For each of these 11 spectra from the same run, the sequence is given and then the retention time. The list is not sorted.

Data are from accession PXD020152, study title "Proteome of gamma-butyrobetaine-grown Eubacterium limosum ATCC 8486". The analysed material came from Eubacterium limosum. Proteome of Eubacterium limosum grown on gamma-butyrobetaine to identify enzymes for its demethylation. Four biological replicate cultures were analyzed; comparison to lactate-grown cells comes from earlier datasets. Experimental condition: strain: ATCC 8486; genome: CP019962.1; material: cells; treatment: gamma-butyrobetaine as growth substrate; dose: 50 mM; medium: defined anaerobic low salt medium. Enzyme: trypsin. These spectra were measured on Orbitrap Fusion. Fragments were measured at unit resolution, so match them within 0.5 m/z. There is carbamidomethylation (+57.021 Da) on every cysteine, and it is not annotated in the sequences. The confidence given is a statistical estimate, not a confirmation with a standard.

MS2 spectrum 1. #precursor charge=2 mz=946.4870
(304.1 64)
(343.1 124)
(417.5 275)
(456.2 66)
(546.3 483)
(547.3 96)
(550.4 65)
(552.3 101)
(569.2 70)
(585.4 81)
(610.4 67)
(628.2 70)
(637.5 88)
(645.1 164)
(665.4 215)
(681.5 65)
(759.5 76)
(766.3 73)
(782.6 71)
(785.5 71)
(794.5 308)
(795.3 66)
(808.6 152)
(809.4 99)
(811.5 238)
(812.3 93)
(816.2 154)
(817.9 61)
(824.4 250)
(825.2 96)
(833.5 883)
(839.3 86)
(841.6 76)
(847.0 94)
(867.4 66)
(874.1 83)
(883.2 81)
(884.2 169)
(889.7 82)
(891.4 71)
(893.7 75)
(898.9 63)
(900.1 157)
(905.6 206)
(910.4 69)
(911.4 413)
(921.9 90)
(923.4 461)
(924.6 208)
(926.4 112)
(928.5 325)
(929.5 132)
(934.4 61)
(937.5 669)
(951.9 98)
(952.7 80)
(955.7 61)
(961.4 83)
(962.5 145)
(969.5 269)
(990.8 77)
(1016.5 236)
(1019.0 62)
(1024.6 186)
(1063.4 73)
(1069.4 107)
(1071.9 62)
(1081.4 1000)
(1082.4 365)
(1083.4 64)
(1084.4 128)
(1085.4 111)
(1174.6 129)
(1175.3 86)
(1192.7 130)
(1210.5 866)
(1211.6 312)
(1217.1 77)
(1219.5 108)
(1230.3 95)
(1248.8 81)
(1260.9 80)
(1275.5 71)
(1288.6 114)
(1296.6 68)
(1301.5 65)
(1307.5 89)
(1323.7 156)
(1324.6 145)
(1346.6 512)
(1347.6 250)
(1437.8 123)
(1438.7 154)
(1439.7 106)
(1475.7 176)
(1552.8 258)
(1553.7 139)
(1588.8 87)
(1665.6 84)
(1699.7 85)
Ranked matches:
* IIIDNLEGTDYVELER, probability 0.99
Marked peaks: 304.1 y2 | 546.3 y4 | 547.3 y4 M+1 | 552.3 b5-NH3 | 569.2 b5 | 628.2 y5-NH3 | 645.1 y5 | 665.4 b6-NH3 | 794.5 b7-NH3 | 795.3 b7-NH3 M+1 | 808.6 y6 | 809.4 y6 M+1 | 811.5 b7 | 833.5 y14++ | 923.4 y7 | 937.5 precursor-H2O++ | 969.5 b9 | 1024.6 y8 | 1063.4 y9-H2O | 1081.4 y9 | 1082.4 y9 M+1 | 1084.4 b10 | 1085.4 b10 M+1 | 1210.5 y10 | 1211.6 y10 M+1 | 1323.7 y11 | 1324.6 y11 M+1 | 1346.6 b12 | 1347.6 b12 M+1 | 1437.8 y12 | 1475.7 b13 | 1552.8 y13 | 1553.7 y13 M+1 | 1588.8 b14 | 1665.6 y14 | 1699.7 b15-H2O
Eluted at 33.6 min

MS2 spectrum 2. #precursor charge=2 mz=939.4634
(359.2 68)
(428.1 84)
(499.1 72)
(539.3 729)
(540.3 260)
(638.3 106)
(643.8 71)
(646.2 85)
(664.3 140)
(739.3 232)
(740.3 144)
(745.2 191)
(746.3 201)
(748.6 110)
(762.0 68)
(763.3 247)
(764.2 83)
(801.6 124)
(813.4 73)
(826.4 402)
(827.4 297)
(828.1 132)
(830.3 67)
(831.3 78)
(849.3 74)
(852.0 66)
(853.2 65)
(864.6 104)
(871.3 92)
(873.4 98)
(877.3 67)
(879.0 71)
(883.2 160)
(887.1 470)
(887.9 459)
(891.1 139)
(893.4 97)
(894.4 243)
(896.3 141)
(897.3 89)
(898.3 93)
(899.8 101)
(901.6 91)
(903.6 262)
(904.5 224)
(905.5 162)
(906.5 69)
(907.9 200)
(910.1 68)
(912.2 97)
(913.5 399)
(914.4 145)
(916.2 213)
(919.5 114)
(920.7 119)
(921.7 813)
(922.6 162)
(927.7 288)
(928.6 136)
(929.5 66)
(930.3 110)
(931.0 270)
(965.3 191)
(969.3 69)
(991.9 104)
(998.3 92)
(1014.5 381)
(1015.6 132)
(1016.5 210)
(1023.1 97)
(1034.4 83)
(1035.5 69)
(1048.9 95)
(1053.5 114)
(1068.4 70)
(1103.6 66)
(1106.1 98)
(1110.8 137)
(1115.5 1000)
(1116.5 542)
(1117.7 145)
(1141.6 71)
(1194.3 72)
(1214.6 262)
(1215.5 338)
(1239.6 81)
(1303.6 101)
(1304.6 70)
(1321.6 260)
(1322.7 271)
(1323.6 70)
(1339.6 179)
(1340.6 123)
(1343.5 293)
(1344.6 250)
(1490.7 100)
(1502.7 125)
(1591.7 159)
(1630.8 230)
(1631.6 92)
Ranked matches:
* TGQTFEVTTSSTVYQTK, probability 0.99
Marked peaks: 359.2 y3-NH3 | 539.3 y4 | 540.3 y4 M+1 | 638.3 y5 | 646.2 b6-H2O | 664.3 b6 | 739.3 y6 | 740.3 y6 M+1 | 746.3 b7-NH3 or y13++ | 763.3 b7 | 764.2 b7 M+1 | 826.4 y7 | 896.3 y8-NH3 | 897.3 y8-NH3 M+1 | 913.5 y8 | 914.4 y8 M+1 | 930.3 precursor-H2O++ | 965.3 b9 | 1014.5 y9 | 1015.6 y9 M+1 | 1034.4 b10-H2O | 1115.5 y10 | 1116.5 y10 M+1 | 1214.6 y11 | 1321.6 b13-H2O | 1339.6 b13 | 1340.6 b13 M+1 | 1343.5 y12 | 1344.6 y12 M+1 | 1490.7 y13 | 1502.7 b14 | 1591.7 y14 | 1630.8 b15 | 1631.6 b15 M+1
Eluted at 26.9 min

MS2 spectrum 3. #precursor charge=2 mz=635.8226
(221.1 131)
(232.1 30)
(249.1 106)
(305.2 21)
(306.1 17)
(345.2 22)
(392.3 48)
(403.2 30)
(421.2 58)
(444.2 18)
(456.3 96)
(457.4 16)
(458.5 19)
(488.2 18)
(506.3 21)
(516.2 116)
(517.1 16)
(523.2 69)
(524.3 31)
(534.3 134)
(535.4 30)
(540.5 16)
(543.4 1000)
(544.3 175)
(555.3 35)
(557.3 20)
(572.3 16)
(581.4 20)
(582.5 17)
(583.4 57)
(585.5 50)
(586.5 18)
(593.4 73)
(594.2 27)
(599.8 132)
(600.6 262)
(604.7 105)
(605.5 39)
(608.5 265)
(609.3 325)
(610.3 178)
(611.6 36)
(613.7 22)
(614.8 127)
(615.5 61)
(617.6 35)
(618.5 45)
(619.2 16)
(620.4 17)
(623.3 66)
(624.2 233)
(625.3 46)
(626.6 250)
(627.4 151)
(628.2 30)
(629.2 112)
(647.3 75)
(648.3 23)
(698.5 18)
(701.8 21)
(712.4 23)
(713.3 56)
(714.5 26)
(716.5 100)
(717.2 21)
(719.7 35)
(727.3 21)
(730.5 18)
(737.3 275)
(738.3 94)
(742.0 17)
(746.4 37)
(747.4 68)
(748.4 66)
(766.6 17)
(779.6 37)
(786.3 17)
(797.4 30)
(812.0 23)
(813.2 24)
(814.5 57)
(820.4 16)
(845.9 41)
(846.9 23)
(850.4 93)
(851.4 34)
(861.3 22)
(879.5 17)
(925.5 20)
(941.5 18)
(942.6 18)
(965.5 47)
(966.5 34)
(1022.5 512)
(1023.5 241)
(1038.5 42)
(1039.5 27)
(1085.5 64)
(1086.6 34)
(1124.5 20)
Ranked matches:
* TFGDILTMSGTK, probability 0.99
Marked peaks: 221.1 a2 | 249.1 b2 | 305.2 y3 | 392.3 y4 | 403.2 b4-H2O | 421.2 b4 | 516.2 b5-H2O | 517.1 b5-H2O M+1 | 523.2 y5 | 524.3 y5 M+1 | 534.3 b5 | 535.4 b5 M+1 | 624.2 y6 | 625.3 y6 M+1 | 626.6 precursor-H2O++ | 629.2 b6-H2O | 647.3 b6 | 648.3 b6 M+1 | 737.3 y7 | 738.3 y7 M+1 | 850.4 y8 | 861.3 b8-H2O | 965.5 y9 | 1022.5 y10 | 1023.5 b10 | 1124.5 b11
Eluted at 31.7 min

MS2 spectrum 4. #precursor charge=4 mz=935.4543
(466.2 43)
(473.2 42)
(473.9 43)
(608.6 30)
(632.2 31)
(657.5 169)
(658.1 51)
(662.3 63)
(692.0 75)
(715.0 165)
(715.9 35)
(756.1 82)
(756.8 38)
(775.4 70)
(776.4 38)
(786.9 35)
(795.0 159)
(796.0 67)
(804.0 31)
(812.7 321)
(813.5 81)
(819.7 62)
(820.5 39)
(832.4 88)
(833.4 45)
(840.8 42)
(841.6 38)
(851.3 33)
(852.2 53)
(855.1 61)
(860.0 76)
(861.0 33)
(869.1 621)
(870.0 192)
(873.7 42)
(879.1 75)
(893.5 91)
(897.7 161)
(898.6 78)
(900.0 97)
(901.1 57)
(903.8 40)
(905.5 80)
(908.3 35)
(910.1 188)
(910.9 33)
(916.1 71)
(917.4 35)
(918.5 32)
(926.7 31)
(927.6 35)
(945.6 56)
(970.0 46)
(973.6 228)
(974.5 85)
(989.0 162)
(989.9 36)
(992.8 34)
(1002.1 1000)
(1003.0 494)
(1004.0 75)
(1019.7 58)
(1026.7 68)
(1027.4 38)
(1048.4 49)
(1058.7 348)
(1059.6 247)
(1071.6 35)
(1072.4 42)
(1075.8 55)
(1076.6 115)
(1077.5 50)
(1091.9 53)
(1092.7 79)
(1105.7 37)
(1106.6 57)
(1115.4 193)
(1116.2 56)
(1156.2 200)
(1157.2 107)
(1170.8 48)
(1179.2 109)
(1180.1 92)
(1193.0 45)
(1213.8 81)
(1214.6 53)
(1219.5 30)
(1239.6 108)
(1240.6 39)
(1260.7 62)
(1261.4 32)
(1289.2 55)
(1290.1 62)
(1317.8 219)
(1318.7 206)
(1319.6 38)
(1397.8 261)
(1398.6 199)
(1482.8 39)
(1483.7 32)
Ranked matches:
* HTAGVPVIGICGGYQILGDEICDPHCVESTVGSIK, probability 0.99
Marked peaks: 466.2 b5 | 657.5 y12++ | 662.3 b7 | 715.0 y13++ | 756.1 b15++ | 775.4 b8 | 776.4 b8 M+1 | 795.0 y14++ | 812.7 b16++ | 832.4 b9 | 833.4 b9 M+1 | 869.1 b17++ | 897.7 b18++ | 945.6 b10 | 973.6 y17++ | 989.0 y27+++ | 1002.1 y18++ | 1058.7 y19++ | 1105.7 b11 | 1115.4 y20++ | 1156.2 b22++ | 1179.2 y21++ | 1213.8 b23++ | 1219.5 b13 | 1260.7 y22++ | 1289.2 y23++ | 1317.8 y24++ | 1397.8 y25++
Eluted at 34.5 min

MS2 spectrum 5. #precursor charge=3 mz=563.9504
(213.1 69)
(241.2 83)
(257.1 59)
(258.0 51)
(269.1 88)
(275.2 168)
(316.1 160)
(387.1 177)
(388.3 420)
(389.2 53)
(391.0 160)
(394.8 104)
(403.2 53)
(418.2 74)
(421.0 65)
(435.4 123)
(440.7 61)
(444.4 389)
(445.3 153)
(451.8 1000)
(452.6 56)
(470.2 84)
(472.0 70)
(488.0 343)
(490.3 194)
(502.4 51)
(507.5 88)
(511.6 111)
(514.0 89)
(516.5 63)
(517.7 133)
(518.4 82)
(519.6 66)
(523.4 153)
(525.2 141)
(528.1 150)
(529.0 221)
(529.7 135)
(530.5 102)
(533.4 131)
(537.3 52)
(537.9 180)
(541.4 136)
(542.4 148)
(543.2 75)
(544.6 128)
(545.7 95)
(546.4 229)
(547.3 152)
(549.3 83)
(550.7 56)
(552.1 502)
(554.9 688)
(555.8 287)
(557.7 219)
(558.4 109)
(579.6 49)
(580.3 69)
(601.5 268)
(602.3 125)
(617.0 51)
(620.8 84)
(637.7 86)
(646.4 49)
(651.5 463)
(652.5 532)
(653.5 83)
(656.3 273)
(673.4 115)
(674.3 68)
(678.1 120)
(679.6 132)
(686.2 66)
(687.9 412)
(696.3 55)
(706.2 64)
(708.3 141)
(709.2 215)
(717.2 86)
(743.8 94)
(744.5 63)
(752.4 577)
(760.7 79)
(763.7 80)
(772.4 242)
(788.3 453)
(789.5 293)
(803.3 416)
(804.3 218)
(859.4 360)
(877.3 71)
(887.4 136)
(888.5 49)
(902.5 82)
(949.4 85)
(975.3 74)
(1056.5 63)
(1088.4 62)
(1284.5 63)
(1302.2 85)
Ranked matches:
* DAEATPAFVDDGIIQK, probability 0.99
Marked peaks: 257.1 y2-H2O | 275.2 y2 | 316.1 b3 | 387.1 b4 | 388.3 y3 | 389.2 y3 M+1 | 394.8 y7++ | 444.4 y8++ | 451.8 b9++ | 470.2 b5-H2O | 488.0 b5 | 517.7 y9++ | 541.4 y5-NH3 | 557.7 b11-H2O++ | 558.4 y5 | 651.5 b13++ | 652.5 y12++ | 656.3 b7 | 673.4 y6 | 687.9 y13++ | 708.3 b14++ | 752.4 y14++ | 772.4 b15++ | 788.3 y7 | 789.5 y7 M+1 | 803.3 b8 | 804.3 b8 M+1 | 887.4 y8 | 888.5 y8 M+1 | 902.5 b9 | 1284.5 b13-H2O
Eluted at 30.7 min

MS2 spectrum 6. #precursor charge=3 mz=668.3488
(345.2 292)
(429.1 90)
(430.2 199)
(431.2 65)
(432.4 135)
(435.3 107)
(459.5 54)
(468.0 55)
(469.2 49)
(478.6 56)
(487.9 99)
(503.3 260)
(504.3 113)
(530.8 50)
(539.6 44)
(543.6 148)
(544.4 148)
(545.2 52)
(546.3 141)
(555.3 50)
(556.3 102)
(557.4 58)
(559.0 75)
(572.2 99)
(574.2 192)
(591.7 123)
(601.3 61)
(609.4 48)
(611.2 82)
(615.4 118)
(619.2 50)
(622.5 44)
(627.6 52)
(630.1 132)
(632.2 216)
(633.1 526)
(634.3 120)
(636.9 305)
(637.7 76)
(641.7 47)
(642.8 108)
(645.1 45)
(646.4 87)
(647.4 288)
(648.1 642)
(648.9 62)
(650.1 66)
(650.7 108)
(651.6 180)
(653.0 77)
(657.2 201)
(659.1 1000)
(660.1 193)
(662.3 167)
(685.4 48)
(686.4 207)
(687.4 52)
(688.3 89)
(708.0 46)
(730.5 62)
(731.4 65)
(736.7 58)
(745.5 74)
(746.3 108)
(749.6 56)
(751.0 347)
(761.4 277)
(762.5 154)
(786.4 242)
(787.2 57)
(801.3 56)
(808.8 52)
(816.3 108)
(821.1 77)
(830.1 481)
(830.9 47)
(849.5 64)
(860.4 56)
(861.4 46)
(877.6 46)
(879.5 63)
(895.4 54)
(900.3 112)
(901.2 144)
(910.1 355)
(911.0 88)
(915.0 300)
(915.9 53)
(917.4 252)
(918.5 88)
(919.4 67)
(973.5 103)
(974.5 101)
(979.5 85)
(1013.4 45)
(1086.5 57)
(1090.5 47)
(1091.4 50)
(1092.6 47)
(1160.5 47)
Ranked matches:
* ALSMDADRIIGEVEASGIR, probability 0.99
Marked peaks: 345.2 y3 | 432.4 y4 | 503.3 y5 | 504.3 y5 M+1 | 543.6 b10++ | 632.2 y6 | 636.9 b12++ | 650.7 y12++ | 662.3 precursor-H2O+++ | 686.4 b13++ or b7-H2O | 708.0 y13++ | 731.4 y7 | 751.0 b14++ | 786.4 b15++ | 830.1 b16++ | 910.1 y17++ | 915.0 b18++ | 917.4 y9 | 918.5 y9 M+1 | 973.5 b9 | 1086.5 b10
Eluted at 35.1 min

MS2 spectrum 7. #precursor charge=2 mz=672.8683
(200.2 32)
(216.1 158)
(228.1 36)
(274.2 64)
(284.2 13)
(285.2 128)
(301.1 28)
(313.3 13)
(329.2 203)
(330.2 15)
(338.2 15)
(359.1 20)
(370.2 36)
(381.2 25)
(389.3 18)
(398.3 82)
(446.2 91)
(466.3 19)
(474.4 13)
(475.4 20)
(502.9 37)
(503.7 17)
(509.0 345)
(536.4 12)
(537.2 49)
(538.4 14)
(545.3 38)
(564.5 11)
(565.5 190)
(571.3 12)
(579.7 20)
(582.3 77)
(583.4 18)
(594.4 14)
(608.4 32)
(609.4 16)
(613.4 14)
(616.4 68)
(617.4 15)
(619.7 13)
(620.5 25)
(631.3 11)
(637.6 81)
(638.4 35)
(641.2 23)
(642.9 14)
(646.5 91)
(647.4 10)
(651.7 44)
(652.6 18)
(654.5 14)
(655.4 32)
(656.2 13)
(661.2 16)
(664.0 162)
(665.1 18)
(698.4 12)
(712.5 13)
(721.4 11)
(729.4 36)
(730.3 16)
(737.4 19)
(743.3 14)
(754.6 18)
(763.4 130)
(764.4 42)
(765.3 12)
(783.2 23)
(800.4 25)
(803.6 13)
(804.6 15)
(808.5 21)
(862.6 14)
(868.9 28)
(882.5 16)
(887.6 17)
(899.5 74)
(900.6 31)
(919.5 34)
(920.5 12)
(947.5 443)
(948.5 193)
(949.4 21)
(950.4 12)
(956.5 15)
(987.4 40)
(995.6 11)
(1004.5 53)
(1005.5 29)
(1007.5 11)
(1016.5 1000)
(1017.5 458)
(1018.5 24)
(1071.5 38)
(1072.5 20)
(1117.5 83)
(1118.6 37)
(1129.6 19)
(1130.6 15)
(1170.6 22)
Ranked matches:
* TNIPGVFAVGDVR, probability 0.99
Marked peaks: 216.1 b2 | 274.2 y2 | 301.1 a3 | 329.2 b3 | 398.3 a4 | 446.2 y4 | 509.0 y10++ | 545.3 y5 | 565.5 y11++ | 582.3 b6 | 583.4 b6 M+1 | 616.4 y6 | 617.4 y6 M+1 | 664.0 precursor-H2O++ | 729.4 b7 | 730.3 b7 M+1 | 763.4 y7 | 764.4 y7 M+1 | 800.4 b8 | 899.5 b9 | 900.6 b9 M+1 | 919.5 y9 | 920.5 y9 M+1 | 1016.5 y10 | 1017.5 y10 M+1 | 1071.5 b11 | 1072.5 b11 M+1 | 1170.6 b12
Eluted at 31.5 min

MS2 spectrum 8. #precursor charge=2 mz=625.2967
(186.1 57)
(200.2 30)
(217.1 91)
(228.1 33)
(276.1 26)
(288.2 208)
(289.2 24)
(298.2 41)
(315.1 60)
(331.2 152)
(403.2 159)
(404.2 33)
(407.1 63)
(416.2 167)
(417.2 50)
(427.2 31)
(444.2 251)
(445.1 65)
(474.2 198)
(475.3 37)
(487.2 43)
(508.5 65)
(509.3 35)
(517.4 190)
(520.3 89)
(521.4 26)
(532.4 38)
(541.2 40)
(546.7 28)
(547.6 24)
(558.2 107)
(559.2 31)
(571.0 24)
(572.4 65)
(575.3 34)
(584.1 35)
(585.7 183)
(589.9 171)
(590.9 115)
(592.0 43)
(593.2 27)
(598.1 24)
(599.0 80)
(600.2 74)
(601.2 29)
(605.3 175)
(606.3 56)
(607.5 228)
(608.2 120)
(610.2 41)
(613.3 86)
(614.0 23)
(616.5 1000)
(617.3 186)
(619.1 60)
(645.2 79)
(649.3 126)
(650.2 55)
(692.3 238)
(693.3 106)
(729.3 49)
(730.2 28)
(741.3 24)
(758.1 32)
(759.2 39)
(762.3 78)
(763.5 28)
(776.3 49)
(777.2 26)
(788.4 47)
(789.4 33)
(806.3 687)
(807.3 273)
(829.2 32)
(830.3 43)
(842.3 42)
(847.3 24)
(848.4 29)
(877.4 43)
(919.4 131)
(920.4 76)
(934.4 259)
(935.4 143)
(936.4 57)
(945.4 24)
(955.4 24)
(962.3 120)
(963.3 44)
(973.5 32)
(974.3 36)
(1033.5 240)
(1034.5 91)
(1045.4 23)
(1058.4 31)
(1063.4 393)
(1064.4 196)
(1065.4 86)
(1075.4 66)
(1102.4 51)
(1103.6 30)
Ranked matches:
* SENINSMADLR, probability 0.99
Marked peaks: 217.1 b2 | 288.2 y2 | 331.2 b3 | 403.2 y3 | 404.2 y3 M+1 | 416.2 a4 | 427.2 b4-NH3 | 444.2 b4 | 445.1 b4 M+1 | 474.2 y4 | 475.3 y4 M+1 | 517.4 y9++ | 541.2 b5-NH3 | 558.2 b5 | 559.2 b5 M+1 | 605.3 y5 | 606.3 y5 M+1 | 616.5 precursor-H2O++ | 645.2 b6 | 692.3 y6 | 693.3 y6 M+1 | 759.2 b7-NH3 | 776.3 b7 | 777.2 b7 M+1 | 788.4 y7-H2O | 806.3 y7 | 807.3 y7 M+1 | 830.3 b8-NH3 | 847.3 b8 | 919.4 y8 | 920.4 y8 M+1 | 934.4 a9 | 945.4 b9-NH3 | 962.3 b9 | 963.3 b9 M+1 | 1033.5 y9 | 1034.5 y9 M+1 | 1058.4 b10-NH3 | 1075.4 b10
Eluted at 26.5 min

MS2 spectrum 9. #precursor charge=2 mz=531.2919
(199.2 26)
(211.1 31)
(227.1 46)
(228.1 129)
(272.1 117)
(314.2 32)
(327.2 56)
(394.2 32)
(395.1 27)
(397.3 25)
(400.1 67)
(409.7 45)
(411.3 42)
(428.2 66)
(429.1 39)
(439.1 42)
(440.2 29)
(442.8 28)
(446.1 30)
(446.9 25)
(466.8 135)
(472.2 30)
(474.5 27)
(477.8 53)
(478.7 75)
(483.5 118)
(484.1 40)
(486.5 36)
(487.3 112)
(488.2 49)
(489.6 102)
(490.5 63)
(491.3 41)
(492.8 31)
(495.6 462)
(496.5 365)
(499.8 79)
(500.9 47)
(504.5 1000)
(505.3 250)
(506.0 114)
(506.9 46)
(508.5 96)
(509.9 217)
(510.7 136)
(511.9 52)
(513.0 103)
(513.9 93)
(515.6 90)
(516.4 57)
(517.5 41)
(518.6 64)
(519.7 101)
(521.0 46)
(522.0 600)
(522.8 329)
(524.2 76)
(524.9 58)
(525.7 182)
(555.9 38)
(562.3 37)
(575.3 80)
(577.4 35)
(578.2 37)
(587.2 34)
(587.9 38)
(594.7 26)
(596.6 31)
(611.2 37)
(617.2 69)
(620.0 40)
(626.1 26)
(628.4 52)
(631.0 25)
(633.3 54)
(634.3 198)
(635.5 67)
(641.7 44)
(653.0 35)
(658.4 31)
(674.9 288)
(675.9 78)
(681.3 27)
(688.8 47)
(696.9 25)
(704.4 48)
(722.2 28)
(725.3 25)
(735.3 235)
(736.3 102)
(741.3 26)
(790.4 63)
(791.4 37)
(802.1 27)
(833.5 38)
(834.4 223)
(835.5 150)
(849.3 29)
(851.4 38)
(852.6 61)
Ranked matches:
* INVTFSQPR, probability 0.99
Marked peaks: 211.1 b2-NH3 | 228.1 b2 | 272.1 y2 | 327.2 b3 | 428.2 b4 | 487.3 y4 | 488.2 y4 M+1 | 522.0 precursor-H2O++ | 575.3 b5 | 634.3 y5 | 735.3 y6 | 736.3 y6 M+1 | 790.4 b7 | 791.4 b7 M+1 | 834.4 y7 | 835.5 y7 M+1
Eluted at 26.2 min

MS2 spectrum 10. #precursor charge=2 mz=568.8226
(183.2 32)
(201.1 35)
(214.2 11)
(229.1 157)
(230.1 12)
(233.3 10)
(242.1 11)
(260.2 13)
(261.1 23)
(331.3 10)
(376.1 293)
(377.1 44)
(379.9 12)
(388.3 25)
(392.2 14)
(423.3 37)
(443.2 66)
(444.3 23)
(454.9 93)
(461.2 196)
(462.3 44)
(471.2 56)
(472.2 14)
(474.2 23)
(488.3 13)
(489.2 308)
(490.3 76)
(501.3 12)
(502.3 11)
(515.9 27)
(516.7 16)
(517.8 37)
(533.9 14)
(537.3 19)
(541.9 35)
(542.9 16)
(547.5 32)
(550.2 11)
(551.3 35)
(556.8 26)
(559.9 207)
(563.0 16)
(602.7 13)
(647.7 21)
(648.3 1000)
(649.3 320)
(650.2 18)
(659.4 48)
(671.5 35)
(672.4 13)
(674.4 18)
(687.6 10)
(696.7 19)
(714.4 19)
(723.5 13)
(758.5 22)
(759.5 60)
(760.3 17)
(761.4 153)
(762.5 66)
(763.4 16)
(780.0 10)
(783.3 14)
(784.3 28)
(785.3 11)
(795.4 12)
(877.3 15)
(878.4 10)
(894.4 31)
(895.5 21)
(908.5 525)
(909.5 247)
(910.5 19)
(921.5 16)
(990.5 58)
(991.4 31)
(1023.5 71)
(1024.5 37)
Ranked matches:
* IDFLPQYLK, probability 0.99
Marked peaks: 201.1 a2 | 229.1 b2 | 376.1 b3 | 377.1 b3 M+1 | 423.3 y3 | 454.9 y7++ | 461.2 a4 | 471.2 b4-H2O | 472.2 b4-H2O M+1 | 489.2 b4 | 490.3 b4 M+1 | 551.3 y4 | 559.9 precursor-H2O++ | 648.3 y5 | 649.3 y5 M+1 | 761.4 y6 | 762.5 y6 M+1 | 908.5 y7 | 909.5 y7 M+1 | 990.5 b8 | 991.4 b8 M+1 | 1023.5 y8 | 1024.5 y8 M+1
Eluted at 33.7 min

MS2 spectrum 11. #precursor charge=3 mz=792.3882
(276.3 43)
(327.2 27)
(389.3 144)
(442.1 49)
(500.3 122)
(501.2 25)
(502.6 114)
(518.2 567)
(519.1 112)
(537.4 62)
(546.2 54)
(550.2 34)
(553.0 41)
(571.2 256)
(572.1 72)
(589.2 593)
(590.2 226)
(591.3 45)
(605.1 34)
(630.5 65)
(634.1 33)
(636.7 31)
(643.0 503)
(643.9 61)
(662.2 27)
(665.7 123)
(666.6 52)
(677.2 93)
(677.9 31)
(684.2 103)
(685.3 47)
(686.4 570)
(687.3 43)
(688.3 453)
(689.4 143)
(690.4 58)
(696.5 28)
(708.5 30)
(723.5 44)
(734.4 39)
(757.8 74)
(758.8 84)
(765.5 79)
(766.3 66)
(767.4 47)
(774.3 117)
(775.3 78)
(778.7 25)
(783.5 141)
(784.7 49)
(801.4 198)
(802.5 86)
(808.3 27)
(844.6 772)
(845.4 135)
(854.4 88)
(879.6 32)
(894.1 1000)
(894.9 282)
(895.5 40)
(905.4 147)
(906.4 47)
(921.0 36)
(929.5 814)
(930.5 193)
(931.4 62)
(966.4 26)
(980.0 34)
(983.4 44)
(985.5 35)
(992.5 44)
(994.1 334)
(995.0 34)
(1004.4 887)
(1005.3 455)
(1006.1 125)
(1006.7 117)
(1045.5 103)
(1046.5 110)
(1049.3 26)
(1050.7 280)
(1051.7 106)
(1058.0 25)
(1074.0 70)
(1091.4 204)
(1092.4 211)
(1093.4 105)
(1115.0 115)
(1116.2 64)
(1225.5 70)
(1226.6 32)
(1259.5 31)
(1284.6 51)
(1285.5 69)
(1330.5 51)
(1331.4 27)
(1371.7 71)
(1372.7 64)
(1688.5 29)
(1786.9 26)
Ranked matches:
* VYGPDGGQMVSPAADELVAEIEK, probability 0.99
Marked peaks: 389.3 y3 | 500.3 y4-H2O | 518.2 y4 | 519.1 y4 M+1 | 546.2 b11++ | 571.2 b6-H2O or y5-H2O | 589.2 y5 or b6 | 643.0 y12++ | 665.7 b14++ | 677.2 y13-H2O++ | 686.4 y13++ | 688.3 y6 | 689.4 y6 M+1 | 774.3 b8 | 783.5 y7-H2O | 801.4 y7 | 802.5 y7 M+1 | 844.6 b17++ | 894.1 y17++ or b18++ | 905.4 b9 | 906.4 b9 M+1 | 929.5 b19++ | 930.5 y8 | 931.4 y8 M+1 | 980.0 y19++ | 994.1 b20++ | 1004.4 b10 | 1005.3 b10 M+1 | 1045.5 y9 | 1050.7 b21++ | 1091.4 b11 | 1115.0 b22++ | 1259.5 b13 | 1284.6 y12 | 1330.5 b14 | 1331.4 b14 M+1 | 1371.7 y13 | 1372.7 y13 M+1
Eluted at 36.1 min